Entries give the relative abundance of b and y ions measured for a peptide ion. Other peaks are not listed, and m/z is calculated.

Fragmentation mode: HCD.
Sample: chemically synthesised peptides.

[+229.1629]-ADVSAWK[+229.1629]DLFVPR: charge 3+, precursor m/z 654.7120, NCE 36
1) 175.12/16% <y1>
2) 272.17/24% <y2>
3) 301.21/12% <b1>
4) 416.23/40% <b2>
5) 515.30/8% <b3>
6) 518.31/4% <y4>
7) 602.33/8% <b4>
8) 608.86/12% <b7²⁺>
9) 631.39/64% <y5>
10) 666.37/100% <b8²⁺>
11) 673.37/12% <b5>
12) 680.90/8% <y9²⁺>
13) 722.91/32% <b9²⁺>
14) 724.42/8% <y10²⁺>
15) 746.42/8% <y6>
16) 773.95/40% <y11²⁺>
17) 796.45/48% <b10²⁺>
18) 831.46/12% <y12²⁺>
19) 845.98/28% <b11²⁺>
20) 894.51/16% <b12²⁺>
21) 1289.76/4% <y8>

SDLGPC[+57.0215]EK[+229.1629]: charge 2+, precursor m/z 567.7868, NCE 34
1) 203.07/7% <b2>
2) 316.15/5% <b3>
3) 373.17/5% <b4>
4) 376.28/28% <y1>
5) 381.70/100% <y4²⁺>
6) 410.22/42% <y5²⁺>
7) 466.76/10% <y6²⁺>
8) 505.32/30% <y2>
9) 665.35/27% <y3>
10) 762.40/33% <y4>
11) 819.42/26% <y5>
12) 932.51/1% <y6>

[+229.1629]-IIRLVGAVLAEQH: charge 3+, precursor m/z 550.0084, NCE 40
1) 156.08/100% <y1>
2) 284.14/2% <y2>
3) 306.72/5% <b3²⁺>
4) 343.25/6% <b1>
5) 363.27/1% <b4²⁺>
6) 412.80/1% <b5²⁺>
7) 413.18/1% <y3>
8) 441.31/3% <b6²⁺>
9) 456.34/3% <b2>
10) 476.83/19% <b7²⁺>
11) 484.22/2% <y4>
12) 526.36/49% <b8²⁺>
13) 582.91/55% <b9²⁺>
14) 597.30/2% <y5>
15) 618.42/39% <b10²⁺>
16) 682.95/19% <b11²⁺>
17) 746.97/3% <b12²⁺>
18) 952.65/4% <b7>
19) 1051.72/8% <b8>
20) 1164.80/3% <b9>
21) 1235.84/2% <b10>
22) 1364.88/2% <b11>

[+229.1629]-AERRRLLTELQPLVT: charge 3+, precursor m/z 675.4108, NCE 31
1) 120.07/12% <y1>
2) 219.13/17% <y2>
3) 301.21/1% <b1>
4) 429.27/12% <y4>
5) 430.25/5% <b2>
6) 670.41/7% <y6>
7) 677.91/8% <b9²⁺>
8) 734.45/11% <b10²⁺>
9) 797.99/7% <y13²⁺>
10) 798.48/100% <b11²⁺>
11) 847.01/3% <b12²⁺>
12) 903.55/50% <b13²⁺>
13) 953.08/8% <b14²⁺>

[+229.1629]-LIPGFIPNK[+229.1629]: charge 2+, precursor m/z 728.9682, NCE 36
1) 343.25/100% <b1>
2) 376.28/13% <y1>
3) 456.34/82% <b2>
4) 490.32/3% <y2>
5) 501.30/3% <y7²⁺>
6) 557.84/2% <y8²⁺>
7) 587.37/95% <y3>
8) 610.41/3% <b4>
9) 700.46/9% <y4>
10) 757.48/12% <b5>
11) 847.52/3% <y5>
12) 870.57/10% <b6>
13) 904.55/4% <y6>
14) 1001.60/50% <y7>
15) 1114.68/5% <y8>

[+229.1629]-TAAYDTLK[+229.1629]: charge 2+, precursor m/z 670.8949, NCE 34
1) 331.22/58% <b1>
2) 376.28/75% <y1>
3) 402.26/52% <b2>
4) 473.29/53% <b3>
5) 489.36/20% <y2>
6) 590.41/100% <y3>
7) 636.36/19% <b4>
8) 705.43/25% <y4>
9) 751.38/74% <b5>
10) 852.43/16% <b6>
11) 868.50/23% <y5>
12) 939.53/19% <y6>
13) 965.51/12% <b7>
14) 1010.57/23% <y7>

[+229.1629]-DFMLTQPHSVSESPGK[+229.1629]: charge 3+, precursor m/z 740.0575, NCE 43
1) 265.68/2% <y3²⁺>
2) 345.20/31% <b1>
3) 376.28/29% <y1>
4) 433.30/14% <y2>
5) 492.27/49% <b2>
6) 530.35/88% <y3>
7) 578.81/2% <y9²⁺>
8) 600.31/6% <b8²⁺>
9) 617.38/40% <y4>
10) 623.31/100% <b3>
11) 643.82/3% <b9²⁺>
12) 736.39/56% <b4>
13) 746.42/8% <y5>
14) 833.46/25% <y6>
15) 837.44/31% <b5>
16) 932.53/8% <y7>
17) 937.49/8% <y15²⁺>
18) 965.50/36% <b6>
19) 1019.56/12% <y8>
20) 1156.62/2% <y9>

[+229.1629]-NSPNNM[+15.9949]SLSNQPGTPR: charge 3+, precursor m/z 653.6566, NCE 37
1) 175.12/48% <y1>
2) 264.15/9% <y5²⁺>
3) 272.17/46% <y2>
4) 344.21/13% <b1>
5) 373.22/6% <y3>
6) 430.24/17% <y4>
7) 431.25/47% <b2>
8) 527.29/100% <y5>
9) 528.30/13% <b3>
10) 642.34/41% <b4>
11) 655.35/9% <y6>
12) 756.38/43% <b5>
13) 769.40/18% <y7>
14) 856.43/79% <y8>
15) 969.51/15% <y9>
16) 990.45/10% <b7>
17) 1056.54/24% <y10>

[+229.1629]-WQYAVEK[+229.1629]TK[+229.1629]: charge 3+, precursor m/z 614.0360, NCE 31
1) 376.28/38% <y1>
2) 416.25/55% <b1>
3) 417.79/71% <y3²⁺>
4) 477.32/35% <y2>
5) 482.32/27% <y4²⁺>
6) 531.85/28% <y5²⁺>
7) 544.31/37% <b2>
8) 567.37/34% <y6²⁺>
9) 648.90/51% <y7²⁺>
10) 682.39/17% <b7²⁺>
11) 707.37/24% <b3>
12) 712.93/100% <y8²⁺>
13) 732.92/12% <b8²⁺>
14) 778.41/24% <b4>
15) 877.48/22% <b5>
16) 963.62/11% <y4>
17) 1006.52/26% <b6>
18) 1062.69/8% <y5>
19) 1133.73/12% <y6>

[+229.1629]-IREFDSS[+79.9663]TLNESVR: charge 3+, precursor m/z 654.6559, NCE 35
1) 175.12/39% <y1>
2) 250.18/6% <b2²⁺>
3) 274.19/5% <y2>
4) 314.70/7% <b3²⁺>
5) 343.25/6% <b1>
6) 361.22/19% <y3>
7) 388.24/3% <b4²⁺>
8) 445.75/100% <b5²⁺>
9) 489.27/8% <b6²⁺>
10) 490.26/6% <y4>
11) 604.30/23% <y5>
12) 717.39/11% <y6>
13) 736.85/2% <b10²⁺>
14) 818.44/14% <y7>